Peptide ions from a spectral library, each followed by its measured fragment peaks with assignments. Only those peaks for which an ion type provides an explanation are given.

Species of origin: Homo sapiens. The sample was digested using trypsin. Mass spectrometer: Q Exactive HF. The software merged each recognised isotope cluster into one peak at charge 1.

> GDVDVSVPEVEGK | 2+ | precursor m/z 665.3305
145.060:31 [a2] 173.055:88 [b2] 187.107:172 [y2-NH3] 199.107:62 [internal PE-CO] 204.134:129 [y2]
215.102:235 [internal DV] 227.102:288 [internal PE] 244.129:48 [a3] 272.124:166 [b3] 284.123:68 [internal DVS-H2O]
302.134:34 [internal DVS] 315.166:131 [y3-H2O] 326.171:256 [internal VPE] 330.130:38 [internal DVD] 333.176:152 [y3]
359.156:32 [a4] 369.140:45 [b4-H2O] 387.150:213 [b4] 432.244:192 [y4] 455.213:229 [internal PEVE]
561.285:38 [y5] 640.329:50 [y6-H2O] 658.340:999 [y6] 757.410:107 [y7] 844.441:235 [y8]
943.507:66 [y9] 1058.533:56 [y10]
Match confidence: very high